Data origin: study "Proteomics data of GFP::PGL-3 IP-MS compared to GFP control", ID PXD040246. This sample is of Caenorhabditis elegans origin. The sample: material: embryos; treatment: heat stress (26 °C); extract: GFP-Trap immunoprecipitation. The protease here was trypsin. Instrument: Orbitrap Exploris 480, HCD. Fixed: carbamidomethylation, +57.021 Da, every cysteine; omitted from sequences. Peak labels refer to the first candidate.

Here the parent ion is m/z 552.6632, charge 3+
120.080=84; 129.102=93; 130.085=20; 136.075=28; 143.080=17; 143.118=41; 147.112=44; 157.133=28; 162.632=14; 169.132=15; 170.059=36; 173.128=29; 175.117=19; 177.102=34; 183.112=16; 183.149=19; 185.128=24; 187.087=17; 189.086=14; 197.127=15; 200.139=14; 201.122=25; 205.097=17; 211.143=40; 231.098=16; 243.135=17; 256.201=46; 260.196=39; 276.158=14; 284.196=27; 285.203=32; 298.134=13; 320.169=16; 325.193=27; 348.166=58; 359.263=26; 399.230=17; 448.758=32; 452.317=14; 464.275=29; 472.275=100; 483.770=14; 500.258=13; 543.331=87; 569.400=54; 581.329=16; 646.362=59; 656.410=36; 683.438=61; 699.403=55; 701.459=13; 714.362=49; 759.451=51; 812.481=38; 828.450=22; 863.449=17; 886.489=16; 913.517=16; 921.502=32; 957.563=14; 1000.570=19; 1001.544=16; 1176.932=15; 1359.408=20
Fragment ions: y1 +K (147.11), y2 +L (260.20), y3 +V (359.26), y5 +PL (569.40), y5++ (285.20), y6 +N (683.44), y7 +E (812.48), y9 +ST (1000.57), b2 +GF (205.10), b5 +KPL (543.33), b6 +I (656.41), y1-H2O (129.10), y1-NH3 (130.09), y8-NH3++ (448.76), b2-H2O (187.09), a2 (177.10), F immonium (120.08)
Ranked matches:
- GFKPLISTENPLVLK - 99%
PTMs: none | Calculated monoisotopic mass: 1654.9658 Da | Intensity explained: 37% | From protein: Uncharacterized protein (B0001.2, Q17411) | Protein positions: 458-472 | Taxon: Caenorhabditis elegans | Measured neutral mass: 1654.968 Da | Residues the ladder does not order: G1-F2, K3-L5, S7-T8, P11-L12